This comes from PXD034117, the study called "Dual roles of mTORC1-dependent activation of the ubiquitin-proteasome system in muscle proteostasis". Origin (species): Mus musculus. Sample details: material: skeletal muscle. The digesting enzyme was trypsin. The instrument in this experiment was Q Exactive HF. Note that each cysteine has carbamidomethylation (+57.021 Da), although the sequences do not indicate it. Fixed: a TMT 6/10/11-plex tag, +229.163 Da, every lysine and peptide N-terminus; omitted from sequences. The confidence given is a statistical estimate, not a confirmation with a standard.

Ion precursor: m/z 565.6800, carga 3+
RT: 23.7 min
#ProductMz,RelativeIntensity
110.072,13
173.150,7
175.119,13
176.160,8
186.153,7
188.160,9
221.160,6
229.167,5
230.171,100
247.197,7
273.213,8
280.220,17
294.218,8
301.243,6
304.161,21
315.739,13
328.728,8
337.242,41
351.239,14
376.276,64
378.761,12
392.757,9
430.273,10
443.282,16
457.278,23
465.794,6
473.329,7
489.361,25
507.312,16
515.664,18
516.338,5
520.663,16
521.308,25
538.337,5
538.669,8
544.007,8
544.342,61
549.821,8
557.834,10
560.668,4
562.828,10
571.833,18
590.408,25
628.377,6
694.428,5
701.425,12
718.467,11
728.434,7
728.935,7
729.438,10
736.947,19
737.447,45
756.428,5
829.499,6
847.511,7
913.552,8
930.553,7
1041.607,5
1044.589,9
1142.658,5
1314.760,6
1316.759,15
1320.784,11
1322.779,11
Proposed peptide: KNM(ox)EQTIK - very likely
Calculated monoisotopic mass: 1694.0005 Da | Bond coverage: 7 of 7 | Stretches of unproven order: none
Peak identities: 230.171 cleaved tag, 376.276 y1, 544.342 prec-CH4SO³⁺, 590.408 y3, 489.361 y2, 351.239 b2²⁺, 718.467 y4, 1044.589 y7-CH4SO, 294.218 b1²⁺, 913.552 b4-CH4SO, 930.553 y6-CH4SO, 847.511 y5, 829.499 y5-H2O, 1041.607 b5-CH4SO, 1142.658 b6-CH4SO